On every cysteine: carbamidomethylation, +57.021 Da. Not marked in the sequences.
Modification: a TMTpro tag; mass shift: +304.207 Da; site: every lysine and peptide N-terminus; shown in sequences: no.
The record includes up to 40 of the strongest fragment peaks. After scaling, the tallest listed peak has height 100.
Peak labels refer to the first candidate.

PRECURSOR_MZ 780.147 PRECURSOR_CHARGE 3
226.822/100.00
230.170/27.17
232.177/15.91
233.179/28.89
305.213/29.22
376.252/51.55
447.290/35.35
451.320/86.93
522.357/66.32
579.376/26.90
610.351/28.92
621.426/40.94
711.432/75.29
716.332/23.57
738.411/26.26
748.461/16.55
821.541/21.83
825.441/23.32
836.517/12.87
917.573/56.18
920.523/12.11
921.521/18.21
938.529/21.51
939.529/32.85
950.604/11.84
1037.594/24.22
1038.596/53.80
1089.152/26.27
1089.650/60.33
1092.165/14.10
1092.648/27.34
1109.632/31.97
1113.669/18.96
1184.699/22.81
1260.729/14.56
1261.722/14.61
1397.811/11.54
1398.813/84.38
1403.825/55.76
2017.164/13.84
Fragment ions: [(451.320, "y1"), (711.432, "b9²⁺"), (917.573, "y6"), (1403.825, "b9-H2O"), (305.213, "intact tag"), (579.376, "y2")]
Best candidate: GAGSAILKDPAAVQK (confidence 0.60)
Precursor neutral mass: 2337.419 Da
Another precursor seems to contribute: AAYQSLVAK, charge 2, m/z 779.98; its peaks: b2 447.290, y2 522.357, b3 610.351, y3 621.426, b4 738.411, y5 821.541, b5 825.441, b6 938.529, b7 1037.594

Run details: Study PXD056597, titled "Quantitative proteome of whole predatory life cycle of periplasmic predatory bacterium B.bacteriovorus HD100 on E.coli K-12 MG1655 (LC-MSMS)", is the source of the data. The analysed material came from Bdellovibrio bacteriovorus HD100. The sample: strain: HD100 and K-12 MG1655; material: cell pellet; genotype: wild type; medium: Ca/HEPES buffer. The digestion used trypsin. The experiment used Orbitrap Fusion Lumos as its mass spectrometer.